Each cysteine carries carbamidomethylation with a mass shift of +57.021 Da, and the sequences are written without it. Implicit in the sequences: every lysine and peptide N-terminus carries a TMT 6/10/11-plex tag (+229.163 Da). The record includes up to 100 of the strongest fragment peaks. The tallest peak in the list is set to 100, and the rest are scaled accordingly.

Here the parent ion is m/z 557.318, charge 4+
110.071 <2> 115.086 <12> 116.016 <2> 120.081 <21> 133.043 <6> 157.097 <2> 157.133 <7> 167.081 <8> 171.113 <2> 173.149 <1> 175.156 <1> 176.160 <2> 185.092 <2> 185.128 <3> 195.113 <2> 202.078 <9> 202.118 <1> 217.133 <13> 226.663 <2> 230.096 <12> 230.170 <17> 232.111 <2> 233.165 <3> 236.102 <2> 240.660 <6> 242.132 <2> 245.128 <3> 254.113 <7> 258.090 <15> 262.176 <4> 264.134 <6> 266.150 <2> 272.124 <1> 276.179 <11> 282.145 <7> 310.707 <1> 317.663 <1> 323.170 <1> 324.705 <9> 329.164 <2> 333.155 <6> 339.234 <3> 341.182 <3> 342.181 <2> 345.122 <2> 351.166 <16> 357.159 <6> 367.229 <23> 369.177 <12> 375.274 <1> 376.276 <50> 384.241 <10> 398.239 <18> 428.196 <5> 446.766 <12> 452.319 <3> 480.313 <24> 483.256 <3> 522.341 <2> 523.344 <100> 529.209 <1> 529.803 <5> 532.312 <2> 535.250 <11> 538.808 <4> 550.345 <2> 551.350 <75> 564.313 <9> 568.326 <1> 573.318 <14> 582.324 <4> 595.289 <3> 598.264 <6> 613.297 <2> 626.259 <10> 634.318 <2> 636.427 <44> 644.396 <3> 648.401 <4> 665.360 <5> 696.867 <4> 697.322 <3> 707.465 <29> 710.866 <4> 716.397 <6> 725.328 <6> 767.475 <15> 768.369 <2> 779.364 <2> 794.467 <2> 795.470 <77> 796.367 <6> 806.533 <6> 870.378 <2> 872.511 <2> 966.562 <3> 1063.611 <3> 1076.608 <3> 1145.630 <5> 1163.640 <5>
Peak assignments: 376.276 is y1+ +K, 523.344 is y2+ +F, 262.176 is y2++, 636.427 is y3+ +L, 707.465 is y4+ +A, 806.533 is y5+ +V, 966.562 is y6+ +C, 1063.611 is y7+ +P, 532.312 is y7++, 716.397 is y11++, 367.229 is b1+ +H, 480.313 is b2+ +L, 240.660 is b2++, 551.350 is b3+ +A, 276.179 is b3++, 648.401 is b4+ +P, 324.705 is b4++, 795.470 is b5+ +F, 398.239 is b5++, 446.766 is b6++ +P, 1076.608 is b8+ +PS, 538.808 is b8++, 1163.640 is b9+ +S, 582.324 is b9++, 710.866 is b11++ +PC, 529.803 is b8-H2O++, 1145.630 is b9-H2O+, 573.318 is b9-H2O++, 339.234 is a1+, 452.319 is a2+, 767.475 is a5+, 157.097 is internal PS-CO, 157.133 is internal LA-CO, 167.081 is internal PS-H2O, 171.113 is internal VA, 185.092 is internal PS, 185.128 is internal LA, 195.113 is internal PP, 217.133 is internal PF-CO, 230.096 is internal PC-CO, 245.128 is internal PF, 254.113 is internal PSS-H2O, 258.090 is internal PC, 264.134 is internal PPS-H2O, 272.124 is internal PSS, 282.145 is internal PPS, 342.181 is internal PFP, 345.122 is internal SPC, 357.159 is internal PCV, 369.177 is internal PPSS, 428.196 is internal PCVA, 529.209 is internal PSSPC, 613.297 is internal PFPPSS, 626.259 is internal PPSSPC, 110.071 is H immonium, 120.081 is F immonium, 133.043 is C(cam) immonium, 230.170 is intact tag
Possible peptides:
  HLAPFPPSSPCVALFK 99%
PTMs: only the fixed ones
Elemental formula: C100[13C]8H166N22[15N]2O24S
Intensity explained: 83%
Bond coverage: 14 of 15
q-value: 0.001

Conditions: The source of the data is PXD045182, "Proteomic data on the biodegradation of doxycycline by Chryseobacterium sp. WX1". Species sampled: Chryseobacterium sp. P567. Proteins were proteolysed with trypsin. Mass spectrometer: Orbitrap Exploris 480. Fragmentation method: HCD.